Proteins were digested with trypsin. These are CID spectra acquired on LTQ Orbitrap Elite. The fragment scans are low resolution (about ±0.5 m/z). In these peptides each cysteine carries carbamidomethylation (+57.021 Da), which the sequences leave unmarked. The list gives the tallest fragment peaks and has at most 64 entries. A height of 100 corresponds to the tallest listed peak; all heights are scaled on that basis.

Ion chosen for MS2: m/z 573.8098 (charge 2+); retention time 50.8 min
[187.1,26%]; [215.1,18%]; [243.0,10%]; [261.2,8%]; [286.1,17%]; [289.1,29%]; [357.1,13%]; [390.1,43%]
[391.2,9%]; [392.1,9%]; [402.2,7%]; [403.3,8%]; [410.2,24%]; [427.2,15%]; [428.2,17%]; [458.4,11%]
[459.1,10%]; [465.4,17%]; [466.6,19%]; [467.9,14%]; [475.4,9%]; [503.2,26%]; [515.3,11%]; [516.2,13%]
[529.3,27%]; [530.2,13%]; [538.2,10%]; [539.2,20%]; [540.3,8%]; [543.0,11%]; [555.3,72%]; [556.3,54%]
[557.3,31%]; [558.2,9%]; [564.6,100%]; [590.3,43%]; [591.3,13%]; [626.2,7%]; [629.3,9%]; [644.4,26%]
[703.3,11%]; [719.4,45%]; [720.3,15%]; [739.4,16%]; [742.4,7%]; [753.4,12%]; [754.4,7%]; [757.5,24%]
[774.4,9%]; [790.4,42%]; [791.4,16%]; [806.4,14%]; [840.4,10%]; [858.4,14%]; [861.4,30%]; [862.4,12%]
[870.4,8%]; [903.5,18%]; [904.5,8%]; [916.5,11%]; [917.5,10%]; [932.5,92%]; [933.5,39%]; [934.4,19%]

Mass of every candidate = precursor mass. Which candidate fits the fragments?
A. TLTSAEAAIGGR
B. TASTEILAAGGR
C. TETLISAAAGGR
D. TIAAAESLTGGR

D, namely TIAAAESLTGGR.

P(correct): 0.99
Fragment ions:
m/z 187.1: a2
m/z 215.1: b2 or y2-NH3
m/z 286.1: b3
m/z 289.1: y3
m/z 357.1: b4
m/z 390.1: y4
m/z 391.2: y4 iso1
m/z 410.2: b5-H2O
m/z 428.2: b5
m/z 503.2: y5
m/z 529.3: a6
m/z 539.2: b6-H2O
m/z 540.3: b6-H2O iso1
m/z 564.6: prec-H2O²⁺
m/z 590.3: y6
m/z 591.3: y6 iso1
m/z 626.2: b7-H2O
m/z 644.4: b7
m/z 719.4: y7
m/z 720.3: y7 iso1
m/z 739.4: b8-H2O
m/z 757.5: b8
m/z 790.4: y8
m/z 791.4: y8 iso1
m/z 840.4: b9-H2O
m/z 858.4: b9
m/z 861.4: y9
m/z 862.4: y9 iso1
m/z 932.5: y10
m/z 933.5: y10 iso1